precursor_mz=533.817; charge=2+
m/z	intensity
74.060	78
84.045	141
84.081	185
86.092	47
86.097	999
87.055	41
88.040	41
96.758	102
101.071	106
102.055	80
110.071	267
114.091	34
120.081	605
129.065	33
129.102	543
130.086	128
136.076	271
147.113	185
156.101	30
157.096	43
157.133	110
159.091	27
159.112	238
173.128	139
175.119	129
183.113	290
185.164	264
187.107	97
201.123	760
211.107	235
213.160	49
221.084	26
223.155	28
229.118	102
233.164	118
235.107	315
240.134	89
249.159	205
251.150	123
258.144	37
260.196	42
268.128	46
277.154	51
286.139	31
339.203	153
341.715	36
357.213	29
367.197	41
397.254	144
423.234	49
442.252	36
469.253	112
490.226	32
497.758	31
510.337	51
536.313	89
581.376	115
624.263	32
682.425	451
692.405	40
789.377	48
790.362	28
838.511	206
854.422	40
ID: EVGVTALHIK (99%)
Mods: none
Molecular formula: C48H83N13O14
Calculated monoisotopic mass: 1065.6182 Da
Cleavages seen: 8 of 9
Fragment ions: immonium L/I = 86.097 | a2 = 201.123 | y1-H2O = 129.102 | y6 = 682.425 | immonium H = 110.071 | b2-H2O = 211.107 | y8 = 838.511 | immonium K-NH3 = 84.081 | y1 = 147.113 | y3 = 397.254 | immonium E-H2O = 84.045 | y1-NH3 = 130.086 | int LH = 251.150 | y5 = 581.376 | b2 = 229.118 | a1 = 102.055 | immonium T = 74.060 | y4 = 510.337 | int TALH = 423.234 | b3-H2O = 268.128 | int VG = 157.096 | y2 = 260.196 | b4-H2O = 367.197 | a3 = 258.144 | y6(2+) = 341.715 | b3 = 286.139 | int VGVT = 357.213 | int LH-CO = 223.155

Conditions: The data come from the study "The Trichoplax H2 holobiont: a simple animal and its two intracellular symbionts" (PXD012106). Organism(s): Trichoplax sp. H2. Sample details: material: whole animals. The protein sample was treated with trypsin for digestion. Fragmentation was carried out by HCD, with Q Exactive as the instrument.